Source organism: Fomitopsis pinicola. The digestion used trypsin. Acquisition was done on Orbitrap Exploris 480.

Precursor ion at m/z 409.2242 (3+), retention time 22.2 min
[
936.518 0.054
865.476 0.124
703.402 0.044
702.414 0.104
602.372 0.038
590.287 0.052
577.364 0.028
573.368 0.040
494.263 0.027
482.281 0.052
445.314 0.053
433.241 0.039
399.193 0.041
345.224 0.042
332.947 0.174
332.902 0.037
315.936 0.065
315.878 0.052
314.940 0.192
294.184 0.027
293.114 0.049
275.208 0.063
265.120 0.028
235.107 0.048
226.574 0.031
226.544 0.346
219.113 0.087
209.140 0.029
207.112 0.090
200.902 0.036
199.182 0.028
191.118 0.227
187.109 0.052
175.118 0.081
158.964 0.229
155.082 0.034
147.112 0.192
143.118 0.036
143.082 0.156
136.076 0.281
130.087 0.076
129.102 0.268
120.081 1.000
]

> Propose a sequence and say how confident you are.
FAAAYEQGIKK (high, 99%)

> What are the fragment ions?
y(1) (147.112); y(2) (275.208); y(4) (445.314); y(5) (573.368); y(6) (702.414); y(7) (865.476); y(7)^2 (433.241); y(8) (936.518); b(2) (219.113); y(1)-18 (129.102); y(1)-17 (130.087); a(2) (191.118); int. AA (143.082); int. AY-28 (207.112); int. AY (235.107); int. YE-28 (265.120); int. YE (293.114); F immonium (120.081); Y immonium (136.076)